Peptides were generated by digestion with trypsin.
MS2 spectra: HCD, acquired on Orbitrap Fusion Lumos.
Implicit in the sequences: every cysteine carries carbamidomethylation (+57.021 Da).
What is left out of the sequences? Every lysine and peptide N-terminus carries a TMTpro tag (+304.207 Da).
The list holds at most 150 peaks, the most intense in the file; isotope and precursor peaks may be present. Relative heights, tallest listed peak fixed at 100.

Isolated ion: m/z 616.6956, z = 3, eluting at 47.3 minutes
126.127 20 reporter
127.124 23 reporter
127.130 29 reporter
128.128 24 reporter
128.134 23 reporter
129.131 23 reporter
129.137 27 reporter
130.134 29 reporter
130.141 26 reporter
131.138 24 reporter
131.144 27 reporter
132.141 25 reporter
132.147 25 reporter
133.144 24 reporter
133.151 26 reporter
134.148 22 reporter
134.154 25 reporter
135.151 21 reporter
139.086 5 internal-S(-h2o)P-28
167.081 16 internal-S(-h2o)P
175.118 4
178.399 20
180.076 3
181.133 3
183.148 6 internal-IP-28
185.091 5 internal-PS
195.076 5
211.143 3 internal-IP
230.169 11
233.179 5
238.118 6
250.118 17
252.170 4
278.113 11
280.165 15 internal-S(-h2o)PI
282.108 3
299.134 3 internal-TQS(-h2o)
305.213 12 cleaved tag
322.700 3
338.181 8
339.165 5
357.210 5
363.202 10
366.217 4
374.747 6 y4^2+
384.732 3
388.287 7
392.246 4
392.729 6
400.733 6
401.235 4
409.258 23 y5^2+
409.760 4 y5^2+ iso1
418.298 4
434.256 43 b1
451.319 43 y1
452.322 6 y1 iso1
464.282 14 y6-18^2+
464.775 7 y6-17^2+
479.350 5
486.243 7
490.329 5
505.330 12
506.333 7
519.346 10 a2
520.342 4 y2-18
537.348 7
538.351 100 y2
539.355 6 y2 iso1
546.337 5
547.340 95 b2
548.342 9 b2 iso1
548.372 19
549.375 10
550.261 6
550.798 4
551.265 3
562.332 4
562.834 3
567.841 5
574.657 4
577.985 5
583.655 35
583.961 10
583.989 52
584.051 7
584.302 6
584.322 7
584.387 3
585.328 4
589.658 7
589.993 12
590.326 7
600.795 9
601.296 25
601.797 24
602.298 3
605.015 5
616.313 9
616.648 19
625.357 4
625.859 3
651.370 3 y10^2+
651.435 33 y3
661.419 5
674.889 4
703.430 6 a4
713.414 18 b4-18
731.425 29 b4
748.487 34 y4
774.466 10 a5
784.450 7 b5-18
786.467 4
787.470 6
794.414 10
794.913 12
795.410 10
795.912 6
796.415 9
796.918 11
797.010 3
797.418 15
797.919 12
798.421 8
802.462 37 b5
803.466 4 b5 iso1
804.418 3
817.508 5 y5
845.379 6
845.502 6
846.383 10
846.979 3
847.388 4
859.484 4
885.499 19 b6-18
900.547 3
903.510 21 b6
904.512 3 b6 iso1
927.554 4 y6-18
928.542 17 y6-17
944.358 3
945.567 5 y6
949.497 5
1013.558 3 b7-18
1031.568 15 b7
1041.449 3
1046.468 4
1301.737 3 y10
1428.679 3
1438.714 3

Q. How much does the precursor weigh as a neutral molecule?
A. The expression (m/z − 1.00728) × 3 evaluates to 1847.065 Da.

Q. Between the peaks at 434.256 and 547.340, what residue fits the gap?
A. The gap equals 113.084 and corresponds to leucine or isoleucine (L/I), which has a residue mass of 113.084.

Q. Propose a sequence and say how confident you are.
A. EIPSATQS(-h2o)PISK [fairly high]

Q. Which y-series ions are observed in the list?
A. y1, y2, y3, y4, y5, y6 and y10.

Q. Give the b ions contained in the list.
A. b1, b2, b4, b5, b6 and b7.

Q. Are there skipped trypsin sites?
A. No, none.